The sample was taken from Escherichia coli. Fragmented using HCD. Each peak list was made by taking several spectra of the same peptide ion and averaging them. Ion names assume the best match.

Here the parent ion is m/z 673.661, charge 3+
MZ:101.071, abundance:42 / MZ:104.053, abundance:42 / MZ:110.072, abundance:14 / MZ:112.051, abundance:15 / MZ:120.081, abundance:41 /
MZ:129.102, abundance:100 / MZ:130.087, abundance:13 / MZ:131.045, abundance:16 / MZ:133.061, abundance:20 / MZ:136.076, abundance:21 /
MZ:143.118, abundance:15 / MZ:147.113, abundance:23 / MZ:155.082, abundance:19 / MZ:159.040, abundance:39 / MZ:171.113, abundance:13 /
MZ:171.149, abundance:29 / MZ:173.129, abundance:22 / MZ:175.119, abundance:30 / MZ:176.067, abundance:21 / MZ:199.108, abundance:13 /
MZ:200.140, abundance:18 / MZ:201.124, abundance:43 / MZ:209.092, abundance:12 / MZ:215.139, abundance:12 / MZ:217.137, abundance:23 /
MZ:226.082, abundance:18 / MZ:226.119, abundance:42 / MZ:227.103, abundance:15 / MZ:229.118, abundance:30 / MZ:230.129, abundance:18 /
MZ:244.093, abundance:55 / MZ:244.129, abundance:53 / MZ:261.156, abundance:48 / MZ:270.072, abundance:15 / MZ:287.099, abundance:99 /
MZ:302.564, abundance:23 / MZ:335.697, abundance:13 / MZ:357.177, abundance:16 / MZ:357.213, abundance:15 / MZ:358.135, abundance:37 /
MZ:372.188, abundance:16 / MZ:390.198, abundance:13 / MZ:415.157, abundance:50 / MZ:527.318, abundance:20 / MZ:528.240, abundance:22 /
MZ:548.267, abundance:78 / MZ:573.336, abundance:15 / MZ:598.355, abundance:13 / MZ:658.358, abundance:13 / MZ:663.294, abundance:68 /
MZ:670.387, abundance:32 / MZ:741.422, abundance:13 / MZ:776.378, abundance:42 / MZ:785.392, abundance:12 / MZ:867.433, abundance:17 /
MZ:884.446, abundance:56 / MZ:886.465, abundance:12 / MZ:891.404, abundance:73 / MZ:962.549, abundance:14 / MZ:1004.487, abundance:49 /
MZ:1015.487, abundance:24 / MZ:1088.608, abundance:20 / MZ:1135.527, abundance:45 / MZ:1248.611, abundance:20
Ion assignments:
| m/z | ion |
|---|---|
| 147.11 | y1 +K |
| 261.16 | y2 +N |
| 390.20 | y3 +E |
| 548.27 | y5 +GT |
| 663.29 | y6 +D |
| 776.38 | y7 +L |
| 891.40 | y8 +D |
| 1004.49 | y9 +I |
| 1135.53 | y10 +M |
| 1248.61 | y11 +I |
| 159.04 | b1 +[Carbamyl]-D |
| 287.10 | b2 +Q |
| 358.14 | b3 +A |
| 415.16 | b4 +G |
| 528.24 | b5 +I |
| 884.45 | b8 +DKI |
| 1015.49 | b9 +M |
| 129.10 | y1-H2O |
| 130.09 | y1-NH3 |
| 244.13 | y2-NH3 |
| 372.19 | y3-H2O |
| 270.07 | b2-NH3 |
| 131.05 | a1 |
| 143.12 | int GI-CO |
| 171.11 | int GI |
| 201.12 | int ID-CO |
| 226.08 | int EN-H2O |
| 229.12 | int ID |
| 244.09 | int EN |
| 357.18 | int AGID |
| 357.21 | int IDK |
| 101.07 | Imm-Q |
| 104.05 | Imm-M |
Leading candidate: [Carbamyl]-DQAGIDKIMIDLDGTENK - near certain, 99%
Elemental formula: C83H139N23O33S
Calculated monoisotopic mass: 2017.9626 Da
Cleavages seen: 15 of 17
Species: Escherichia coli